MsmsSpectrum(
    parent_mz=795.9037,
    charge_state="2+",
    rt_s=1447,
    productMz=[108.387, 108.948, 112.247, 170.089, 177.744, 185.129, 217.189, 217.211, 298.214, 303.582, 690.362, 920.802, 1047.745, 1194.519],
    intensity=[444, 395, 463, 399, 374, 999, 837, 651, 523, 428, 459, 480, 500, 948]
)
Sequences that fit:
1. IALVSEQENFSPEK (prob. 0.60)
2. other (prob. 0.40)
Annotation:
- y10, 1194.519
- b2 +IA, 185.129
- b3 +L, 298.214

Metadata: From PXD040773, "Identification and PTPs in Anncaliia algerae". Source species: Anncaliia algerae. Experimental condition: material: purified polar tubes from germinated spores; extract: sequential extract: 2.5% SDS, then 2.5% SDS with 100 mM DTT. Enzymatic digestion was performed using trypsin. Instrument = Q Exactive HF; fragmentation = HCD.